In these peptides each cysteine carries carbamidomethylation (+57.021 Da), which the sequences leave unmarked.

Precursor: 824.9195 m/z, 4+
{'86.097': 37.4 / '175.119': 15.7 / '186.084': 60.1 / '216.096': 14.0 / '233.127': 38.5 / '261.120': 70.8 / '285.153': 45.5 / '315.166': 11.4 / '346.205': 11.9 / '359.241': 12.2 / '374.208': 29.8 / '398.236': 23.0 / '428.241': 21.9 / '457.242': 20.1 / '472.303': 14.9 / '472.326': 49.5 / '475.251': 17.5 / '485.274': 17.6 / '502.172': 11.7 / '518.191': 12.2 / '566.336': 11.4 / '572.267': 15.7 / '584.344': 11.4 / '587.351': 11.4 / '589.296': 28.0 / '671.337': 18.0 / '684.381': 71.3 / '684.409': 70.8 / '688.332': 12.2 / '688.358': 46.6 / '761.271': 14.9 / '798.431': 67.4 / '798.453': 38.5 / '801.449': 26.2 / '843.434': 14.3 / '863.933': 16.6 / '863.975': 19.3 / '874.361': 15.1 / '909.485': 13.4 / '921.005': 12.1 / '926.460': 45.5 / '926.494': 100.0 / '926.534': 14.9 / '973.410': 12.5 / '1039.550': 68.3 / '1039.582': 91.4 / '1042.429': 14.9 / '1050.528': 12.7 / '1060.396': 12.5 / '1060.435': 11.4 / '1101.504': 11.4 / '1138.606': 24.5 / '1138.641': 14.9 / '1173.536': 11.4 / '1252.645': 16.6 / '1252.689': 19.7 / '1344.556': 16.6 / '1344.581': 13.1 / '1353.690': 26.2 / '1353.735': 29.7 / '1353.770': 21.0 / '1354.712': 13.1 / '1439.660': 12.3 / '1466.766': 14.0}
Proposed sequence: GQVLSVCVEEENIIPYITNVLQNPDLALR - almost certain, 99%
Modifications: only the fixed ones
Calculated mass: 3295.7122 Da
Mass error: -19.2 ppm
Matched intensity: 59%
Backbone bonds with an ion: 20 of 28
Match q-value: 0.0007
From protein: Clathrin heavy chain 1 (CLTC, Q00610)
Location: 322-350
Species: Homo sapiens
Measured neutral mass: 3295.649 Da
Peak assignments:
* 926.494 = y8+
* 1039.582 = y9+
* 261.120 = int. PY
* 684.409 = y6+
* 186.084 = b2+
* 472.326 = y4+
* 688.358 = int. PYITNV
* 285.153 = b3+
* 233.127 = int. PY-CO
* 798.453 = y7+
* 86.097 = imm L/I
* 1353.735 = y12+
* 589.296 = int. PYITN
* 398.236 = b4+
* 1252.689 = y11+
* 863.975 = y15++
* 485.274 = b5+
* 475.251 = int. PYIT
* 175.119 = y1+
* 1138.641 = y10+
* 843.434 = b8+
* 216.096 = int. TN
* 909.485 = y8-NH3+
* 1344.581 = b12+
* 1439.660 = b13-H2O+
* 359.241 = y3+
* 518.191 = int. CVEE
* 502.172 = int. EEEN
* 566.336 = b6-H2O+
* 1101.504 = b10+
* 315.166 = int. TNV
* 584.344 = b6+
* 587.351 = y5+

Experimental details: Sample: Homo sapiens. Experimental condition: strain: 201B7 induced pluripotent stem cell line (passage 32); material: cell lysate tryptic digest. Cleavage enzyme: trypsin. The experiment used TripleTOF 5600 as its mass spectrometer.